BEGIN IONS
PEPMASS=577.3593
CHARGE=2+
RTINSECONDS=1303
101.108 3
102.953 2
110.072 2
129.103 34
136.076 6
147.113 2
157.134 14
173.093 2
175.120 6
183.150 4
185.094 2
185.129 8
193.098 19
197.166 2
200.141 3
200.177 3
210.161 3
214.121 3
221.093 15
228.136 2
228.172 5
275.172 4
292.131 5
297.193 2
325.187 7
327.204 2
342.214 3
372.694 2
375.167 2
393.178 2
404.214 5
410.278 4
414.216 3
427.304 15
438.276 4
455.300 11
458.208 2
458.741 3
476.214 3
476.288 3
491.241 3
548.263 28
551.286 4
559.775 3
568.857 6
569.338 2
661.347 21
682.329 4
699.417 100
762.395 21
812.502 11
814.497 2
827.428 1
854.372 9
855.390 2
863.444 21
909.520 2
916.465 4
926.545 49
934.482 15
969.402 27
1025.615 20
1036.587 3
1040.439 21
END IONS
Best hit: KVNIPSLQVR - 99%
Modified residues: none
Explained intensity: 41%
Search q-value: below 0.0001
Taxon: Nitratidesulfovibrio vulgaris
Precursor neutral mass: 1152.704 Da
Order taken from the database: P5-V9
Peak annotations: {"101.108": "a1", "175.120": "y1", "200.177": "a2", "210.161": "b2-H2O", "228.172": "b2", "325.187": "b3-NH3", "327.204": "int. VNI", "342.214": "b3", "427.304": "a4", "438.276": "b4-NH3", "455.300": "b4", "699.417": "y6", "812.502": "y7", "909.520": "y8-NH3", "926.545": "y8", "1025.615": "y9"}
Probably mixed in: IADGDMFEGAK, 2+, precursor 577.26. Ions: y1 147.113, b2 185.129, y3 275.172, y4 404.214, y5 551.286, y6 682.329, y8 854.372, y9 969.402, y10 1040.439

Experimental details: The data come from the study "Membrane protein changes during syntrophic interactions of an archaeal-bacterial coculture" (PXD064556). Organisms in this study: Nitratidesulfovibrio vulgaris str. Hildenborough and Methanococcus maripaludis S2. Digestion was done with trypsin. Fragment spectra were generated by HCD and measured on Orbitrap Exploris 480.